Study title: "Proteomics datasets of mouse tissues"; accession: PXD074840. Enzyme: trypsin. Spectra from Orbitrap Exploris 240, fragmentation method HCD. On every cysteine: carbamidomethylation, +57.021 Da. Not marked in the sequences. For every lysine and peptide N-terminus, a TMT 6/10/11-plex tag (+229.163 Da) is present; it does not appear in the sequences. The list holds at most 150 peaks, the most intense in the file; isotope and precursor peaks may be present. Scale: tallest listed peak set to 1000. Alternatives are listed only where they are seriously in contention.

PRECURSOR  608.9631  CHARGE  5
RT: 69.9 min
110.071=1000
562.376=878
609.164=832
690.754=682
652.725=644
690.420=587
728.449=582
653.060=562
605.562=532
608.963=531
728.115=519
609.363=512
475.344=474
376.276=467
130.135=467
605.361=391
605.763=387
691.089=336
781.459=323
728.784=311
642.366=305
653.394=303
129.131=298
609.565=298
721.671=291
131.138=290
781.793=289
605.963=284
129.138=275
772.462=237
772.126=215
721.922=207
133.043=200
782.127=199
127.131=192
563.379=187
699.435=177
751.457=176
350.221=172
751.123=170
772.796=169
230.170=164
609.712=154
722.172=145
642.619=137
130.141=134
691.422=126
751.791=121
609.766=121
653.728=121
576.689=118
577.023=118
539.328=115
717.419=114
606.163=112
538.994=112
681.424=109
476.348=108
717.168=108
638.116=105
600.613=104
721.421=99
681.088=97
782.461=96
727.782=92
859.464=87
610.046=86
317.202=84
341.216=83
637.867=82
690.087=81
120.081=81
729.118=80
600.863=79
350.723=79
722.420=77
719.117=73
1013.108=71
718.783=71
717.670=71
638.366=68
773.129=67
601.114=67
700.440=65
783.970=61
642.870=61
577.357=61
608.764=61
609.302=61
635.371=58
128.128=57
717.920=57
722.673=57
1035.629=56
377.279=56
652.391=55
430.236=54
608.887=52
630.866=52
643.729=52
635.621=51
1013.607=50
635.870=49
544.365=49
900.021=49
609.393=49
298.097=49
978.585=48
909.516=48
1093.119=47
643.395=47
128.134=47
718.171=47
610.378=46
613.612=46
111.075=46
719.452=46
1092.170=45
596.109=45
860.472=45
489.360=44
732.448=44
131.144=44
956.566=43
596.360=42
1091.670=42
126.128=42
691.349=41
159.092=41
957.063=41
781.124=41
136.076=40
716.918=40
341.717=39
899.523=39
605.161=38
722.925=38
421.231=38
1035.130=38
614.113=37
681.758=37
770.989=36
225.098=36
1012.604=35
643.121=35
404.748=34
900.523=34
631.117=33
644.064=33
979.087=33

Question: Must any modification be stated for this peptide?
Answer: Modifications to report: none.

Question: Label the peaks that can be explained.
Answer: 376.28 (y1 +K) | 475.34 (y2 +V) | 562.38 (y3 +S) | 699.44 (y4 +H) | 350.22 (y4(2+)) | 859.46 (y5 +C) | 430.24 (y5(2+)) | 317.20 (b1 +S) | 642.37 (b4 +PLD) | 538.99 (b8(3+)) | 576.69 (b9(3+) +L) | 978.59 (b11(2+) +VE) | 652.73 (b11(3+)) | 1035.13 (b12(2+) +L) | 690.42 (b12(3+)) | 1091.67 (b13(2+) +L) | 728.12 (b13(3+)) | 781.46 (b14(3+) +C) | 544.37 (y3-18) | 681.42 (y4-18) | 341.22 (y4-18(2+)) | 421.23 (y5-18(2+)) | 605.36 (parent-18(5+)) | 605.56 (parent-17(5+)) | 608.96 (parent(5+)) | 225.10 (int(HS)) | 298.10 (int(CH)) | 110.07 (H immonium) | 133.04 (C(cam) immonium) | 230.17 (tag ion) | 126.13 (reporter) | 127.13 (reporter) | 128.13 (reporter) | 128.13 (reporter) | 129.13 (reporter) | 129.14 (reporter) | 130.14 (reporter) | 130.14 (reporter) | 131.14 (reporter) | 131.14 (reporter) | 111.08 (H immonium isotope) | 341.72 (y4-18(2+) isotope) | 350.72 (y4(2+) isotope) | 377.28 (y1 isotope) | 476.35 (y2 isotope) | 539.33 (b8(3+) isotope) | 563.38 (y3 isotope) | 577.02 (b9(3+) isotope) | 577.36 (b9(3+) 2nd isotope) | 605.76 (parent-17(5+) isotope) | 605.96 (parent-17(5+) 2nd isotope) | 606.16 (parent-17(5+) 3rd isotope) | 609.16 (parent(5+) isotope) | 609.36 (parent(5+) 2nd isotope) | 609.57 (parent(5+) 3rd isotope) | 653.06 (b11(3+) isotope) | 653.39 (b11(3+) 2nd isotope) | 653.73 (b11(3+) 3rd isotope) | 690.75 (b12(3+) isotope) | 691.09 (b12(3+) 2nd isotope) | 691.42 (b12(3+) 3rd isotope) | 700.44 (y4 isotope) | 728.45 (b13(3+) isotope) | 728.78 (b13(3+) 2nd isotope) | 729.12 (b13(3+) 3rd isotope) | 781.79 (b14(3+) isotope) | 782.13 (b14(3+) 2nd isotope) | 782.46 (b14(3+) 3rd isotope) | 860.47 (y5 isotope) | 979.09 (b11(2+) isotope) | 1035.63 (b12(2+) isotope) | 1092.17 (b13(2+) isotope)

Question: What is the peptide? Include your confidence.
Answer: SPLDEKEKLVELLCHSVK, 99%

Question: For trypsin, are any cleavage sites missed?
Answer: 2 in total, after K6 and K8.

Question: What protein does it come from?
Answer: Podocalyxin (Podxl, Q9R0M4), residues 313 to 330.